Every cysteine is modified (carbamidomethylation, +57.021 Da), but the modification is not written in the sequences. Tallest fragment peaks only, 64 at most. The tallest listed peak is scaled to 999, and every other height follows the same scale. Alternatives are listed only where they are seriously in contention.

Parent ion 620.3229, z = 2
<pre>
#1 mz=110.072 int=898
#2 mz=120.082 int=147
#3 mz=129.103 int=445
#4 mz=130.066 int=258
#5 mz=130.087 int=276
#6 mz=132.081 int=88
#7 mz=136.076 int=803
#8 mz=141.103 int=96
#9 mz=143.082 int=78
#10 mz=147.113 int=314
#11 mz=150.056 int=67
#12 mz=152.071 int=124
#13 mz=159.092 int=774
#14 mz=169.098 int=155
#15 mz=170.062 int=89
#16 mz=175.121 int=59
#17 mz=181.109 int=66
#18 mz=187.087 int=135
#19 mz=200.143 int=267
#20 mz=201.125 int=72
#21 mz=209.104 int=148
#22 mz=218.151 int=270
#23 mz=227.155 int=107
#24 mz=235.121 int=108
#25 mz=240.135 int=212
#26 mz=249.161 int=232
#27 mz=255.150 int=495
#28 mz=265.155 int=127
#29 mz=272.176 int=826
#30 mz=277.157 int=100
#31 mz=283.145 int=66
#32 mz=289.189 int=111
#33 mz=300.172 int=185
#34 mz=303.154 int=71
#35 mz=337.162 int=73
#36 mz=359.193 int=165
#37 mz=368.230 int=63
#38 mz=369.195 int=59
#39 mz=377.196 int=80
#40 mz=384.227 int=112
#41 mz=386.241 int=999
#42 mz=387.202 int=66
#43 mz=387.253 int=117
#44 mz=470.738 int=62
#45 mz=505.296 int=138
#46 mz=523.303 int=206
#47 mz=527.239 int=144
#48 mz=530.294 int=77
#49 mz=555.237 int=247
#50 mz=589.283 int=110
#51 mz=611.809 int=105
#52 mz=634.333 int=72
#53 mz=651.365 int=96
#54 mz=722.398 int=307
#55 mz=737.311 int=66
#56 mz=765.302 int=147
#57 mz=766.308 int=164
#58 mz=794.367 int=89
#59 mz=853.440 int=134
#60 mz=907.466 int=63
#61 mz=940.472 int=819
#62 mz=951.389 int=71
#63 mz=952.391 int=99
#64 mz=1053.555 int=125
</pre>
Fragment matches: 147.113 = y1 +K, 218.151 = y2 +A, 289.189 = y3 +A, 386.241 = y4 +P, 523.303 = y5 +H, 651.365 = y6 +Q, 722.398 = y7 +A, 853.440 = y8 +M, 940.472 = y9 +S, 470.738 = y9 2+, 1053.555 = y10 +L, 300.172 = b2 +WL, 387.202 = b3 +S, 589.283 = b5 +MA, 129.103 = y1-H2O, 130.087 = y1-NH3, 201.125 = y2-NH3, 368.230 = y4-H2O, 634.333 = y6-NH3, 369.195 = b3-H2O, 272.176 = a2, 611.809 = p-NH3 2+, 141.103 = PA-CO internal, 143.082 = AA internal, 169.098 = PA internal, 235.121 = HP internal, 240.135 = PAA internal, 337.162 = AQH internal, 377.196 = HPAA internal, 110.072 = H immonium, 159.092 = W immonium
First choice: WLSMAQHPAAK, 0.99
Calculated mass: 1238.6230 Da | Precursor error: +6.6 ppm | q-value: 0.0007 | Source protein: Phosphoenolpyruvate carboxykinase, cytosolic [GTP] (PCK1, P35558) | Residues: 497-507 | Organism: Homo sapiens | Observed mass: 1238.631 Da | Cleavage: one end was not made by the enzyme | Order taken from the database: none

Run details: Sample origin: Homo sapiens. The proteins were cleaved with trypsin. MS2 spectra: HCD, acquired on Q Exactive.